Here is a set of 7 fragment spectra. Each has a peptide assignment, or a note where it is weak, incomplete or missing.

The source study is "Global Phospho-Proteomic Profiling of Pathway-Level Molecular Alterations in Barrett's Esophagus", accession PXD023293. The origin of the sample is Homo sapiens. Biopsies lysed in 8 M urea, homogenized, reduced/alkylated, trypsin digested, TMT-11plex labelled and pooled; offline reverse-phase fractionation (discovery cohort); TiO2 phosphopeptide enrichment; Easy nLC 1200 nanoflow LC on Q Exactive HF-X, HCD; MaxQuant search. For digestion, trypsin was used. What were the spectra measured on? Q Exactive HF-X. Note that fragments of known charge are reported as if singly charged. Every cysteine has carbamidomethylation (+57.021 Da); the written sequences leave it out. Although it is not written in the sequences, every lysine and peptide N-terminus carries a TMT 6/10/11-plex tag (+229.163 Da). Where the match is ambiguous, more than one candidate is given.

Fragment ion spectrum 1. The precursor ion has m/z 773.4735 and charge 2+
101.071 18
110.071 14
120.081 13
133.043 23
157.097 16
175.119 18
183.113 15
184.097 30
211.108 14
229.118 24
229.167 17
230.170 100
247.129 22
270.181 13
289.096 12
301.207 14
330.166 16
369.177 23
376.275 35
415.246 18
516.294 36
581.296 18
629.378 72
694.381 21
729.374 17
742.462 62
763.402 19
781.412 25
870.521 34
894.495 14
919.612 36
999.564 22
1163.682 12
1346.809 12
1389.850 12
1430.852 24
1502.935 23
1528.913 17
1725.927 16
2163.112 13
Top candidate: unassigned

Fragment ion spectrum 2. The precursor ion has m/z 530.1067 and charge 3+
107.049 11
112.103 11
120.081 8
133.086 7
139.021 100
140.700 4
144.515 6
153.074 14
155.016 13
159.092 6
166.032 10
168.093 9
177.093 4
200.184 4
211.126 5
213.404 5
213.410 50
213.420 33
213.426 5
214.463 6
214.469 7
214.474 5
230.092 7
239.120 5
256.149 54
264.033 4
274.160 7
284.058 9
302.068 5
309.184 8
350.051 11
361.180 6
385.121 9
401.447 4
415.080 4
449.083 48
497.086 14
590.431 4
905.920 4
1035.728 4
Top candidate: no reliable match

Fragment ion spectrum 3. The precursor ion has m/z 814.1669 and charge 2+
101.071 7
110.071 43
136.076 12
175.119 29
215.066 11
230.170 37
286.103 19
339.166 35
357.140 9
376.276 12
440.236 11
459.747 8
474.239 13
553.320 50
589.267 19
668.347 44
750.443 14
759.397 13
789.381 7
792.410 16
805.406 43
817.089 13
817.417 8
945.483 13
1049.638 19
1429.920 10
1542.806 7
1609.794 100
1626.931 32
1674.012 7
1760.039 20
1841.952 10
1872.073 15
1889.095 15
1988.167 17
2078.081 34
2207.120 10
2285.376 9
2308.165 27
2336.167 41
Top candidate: none found

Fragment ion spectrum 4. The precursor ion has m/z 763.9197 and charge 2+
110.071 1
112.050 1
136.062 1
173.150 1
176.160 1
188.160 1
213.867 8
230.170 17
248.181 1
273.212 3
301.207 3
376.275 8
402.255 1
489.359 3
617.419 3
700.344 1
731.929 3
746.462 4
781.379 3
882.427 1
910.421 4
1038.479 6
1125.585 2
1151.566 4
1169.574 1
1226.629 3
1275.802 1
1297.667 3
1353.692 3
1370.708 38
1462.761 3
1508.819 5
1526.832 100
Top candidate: QMYEEQIK
How sure: medium
Assigned peaks: 376.275 is y1, 489.359 is y2, 617.419 is y3, 746.462 is y4, 781.379 is b4, 910.421 is b5, 1038.479 is b6, 1151.566 is b7, 882.427 is a5, 1526.832 is precursor, 230.170 is whole tag

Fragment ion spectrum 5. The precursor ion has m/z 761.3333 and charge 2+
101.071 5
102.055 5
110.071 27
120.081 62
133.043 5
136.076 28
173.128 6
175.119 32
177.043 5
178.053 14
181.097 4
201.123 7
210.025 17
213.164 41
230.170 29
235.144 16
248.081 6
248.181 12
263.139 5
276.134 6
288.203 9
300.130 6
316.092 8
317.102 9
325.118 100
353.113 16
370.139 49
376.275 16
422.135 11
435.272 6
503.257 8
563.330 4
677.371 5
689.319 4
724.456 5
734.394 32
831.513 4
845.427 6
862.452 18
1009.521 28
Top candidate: none found

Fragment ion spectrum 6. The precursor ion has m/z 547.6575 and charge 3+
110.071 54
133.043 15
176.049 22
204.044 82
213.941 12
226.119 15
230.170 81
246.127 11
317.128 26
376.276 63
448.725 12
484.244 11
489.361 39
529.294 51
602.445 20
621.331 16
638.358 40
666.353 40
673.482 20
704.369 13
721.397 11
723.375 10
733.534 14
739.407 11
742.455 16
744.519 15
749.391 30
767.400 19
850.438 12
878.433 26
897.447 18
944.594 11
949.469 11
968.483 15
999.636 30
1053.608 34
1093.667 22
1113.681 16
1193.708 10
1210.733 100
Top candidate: unidentified

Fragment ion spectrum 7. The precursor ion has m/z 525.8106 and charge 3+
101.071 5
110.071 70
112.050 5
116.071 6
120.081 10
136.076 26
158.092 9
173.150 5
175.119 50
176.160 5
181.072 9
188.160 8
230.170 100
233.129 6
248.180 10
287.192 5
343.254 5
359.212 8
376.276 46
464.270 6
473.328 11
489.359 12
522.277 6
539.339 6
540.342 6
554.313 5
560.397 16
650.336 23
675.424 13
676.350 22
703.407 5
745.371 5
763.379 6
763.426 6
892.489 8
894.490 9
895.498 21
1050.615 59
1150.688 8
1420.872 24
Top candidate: unidentified